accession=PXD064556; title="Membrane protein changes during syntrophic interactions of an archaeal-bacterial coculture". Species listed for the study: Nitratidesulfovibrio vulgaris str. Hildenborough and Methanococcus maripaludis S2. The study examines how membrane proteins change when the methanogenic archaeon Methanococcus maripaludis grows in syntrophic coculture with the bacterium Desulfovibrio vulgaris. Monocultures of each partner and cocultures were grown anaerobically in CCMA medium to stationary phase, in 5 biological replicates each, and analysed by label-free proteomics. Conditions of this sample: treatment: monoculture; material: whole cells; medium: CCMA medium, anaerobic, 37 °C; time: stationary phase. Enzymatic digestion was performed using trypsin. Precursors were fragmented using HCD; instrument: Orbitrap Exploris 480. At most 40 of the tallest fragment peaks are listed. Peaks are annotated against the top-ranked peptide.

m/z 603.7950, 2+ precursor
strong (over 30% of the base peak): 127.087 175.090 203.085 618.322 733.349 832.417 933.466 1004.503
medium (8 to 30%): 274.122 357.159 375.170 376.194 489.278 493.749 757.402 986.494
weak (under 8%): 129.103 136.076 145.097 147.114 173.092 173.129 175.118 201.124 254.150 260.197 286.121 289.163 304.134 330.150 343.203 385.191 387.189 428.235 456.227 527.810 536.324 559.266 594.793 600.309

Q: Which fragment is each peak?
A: 175.12: y1; 289.16: y3; 376.19: y4; 489.28: y5; 618.32: y6; 733.35: y7; 832.42: y8; 933.47: y9; 1004.50: y10; 203.09: b2; 274.12: b3; 375.17: b4; 600.31: y6-H2O; 986.49: y10-H2O; 493.75: y10-H2O^2+; 559.27: y11-H2O^2+; 357.16: b4-H2O; 456.23: b5-H2O; 175.09: a2; 594.79: parent-H2O^2+; 145.10: int(AT-CO); 173.09: int(AT); 173.13: int(TV-CO); 201.12: int(TV); 286.12: int(MAT-H2O); 304.13: int(MAT); 387.19: int(ATVD)

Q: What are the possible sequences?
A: AMATVDELSGGR (confidence 99%)

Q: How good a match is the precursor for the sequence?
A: m/z calculated: 603.7928. Resulting error: +3.7 ppm.

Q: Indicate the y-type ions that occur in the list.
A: y1, y3, y4, y5, y6, y7, y8, y9 and y10.

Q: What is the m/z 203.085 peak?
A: Ion: b2. m/z: 203.085. Corresponds to the first 2 residues (AM), charge 1+.